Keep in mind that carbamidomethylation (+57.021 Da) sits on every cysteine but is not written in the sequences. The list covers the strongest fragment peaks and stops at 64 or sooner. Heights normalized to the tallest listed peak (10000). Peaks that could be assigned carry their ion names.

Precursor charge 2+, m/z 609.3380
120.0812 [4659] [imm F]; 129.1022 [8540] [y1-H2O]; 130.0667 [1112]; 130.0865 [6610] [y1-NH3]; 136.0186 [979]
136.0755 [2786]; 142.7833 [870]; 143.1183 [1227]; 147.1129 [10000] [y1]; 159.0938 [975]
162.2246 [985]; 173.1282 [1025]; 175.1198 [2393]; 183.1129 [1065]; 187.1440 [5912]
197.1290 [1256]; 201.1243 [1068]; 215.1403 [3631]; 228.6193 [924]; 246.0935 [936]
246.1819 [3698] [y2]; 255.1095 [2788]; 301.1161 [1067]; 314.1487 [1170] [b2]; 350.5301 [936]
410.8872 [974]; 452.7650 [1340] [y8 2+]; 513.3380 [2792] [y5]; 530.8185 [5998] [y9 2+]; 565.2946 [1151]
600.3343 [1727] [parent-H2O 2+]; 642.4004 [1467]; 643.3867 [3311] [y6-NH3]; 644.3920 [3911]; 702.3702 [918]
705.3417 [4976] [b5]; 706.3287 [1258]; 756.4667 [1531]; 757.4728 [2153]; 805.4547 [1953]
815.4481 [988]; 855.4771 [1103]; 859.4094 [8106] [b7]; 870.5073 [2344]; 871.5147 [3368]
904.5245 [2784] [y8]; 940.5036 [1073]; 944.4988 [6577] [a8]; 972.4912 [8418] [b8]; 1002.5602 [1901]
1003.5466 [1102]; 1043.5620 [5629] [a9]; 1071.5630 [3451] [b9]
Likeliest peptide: [Acetyl]-DRPFFPGLVK
Confidence: 80%
Competing matches: none in contention

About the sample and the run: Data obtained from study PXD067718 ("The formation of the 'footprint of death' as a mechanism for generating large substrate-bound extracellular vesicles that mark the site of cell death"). Organism: Homo sapiens. The sample: strain: A431; treatment: BH3-mimetic cocktail (ABT-737 plus S63845); dose: 2.5 µM ABT-737, 0.5 µM S63845. Enzymatic digestion was performed using trypsin. Setup: Orbitrap Eclipse, HCD.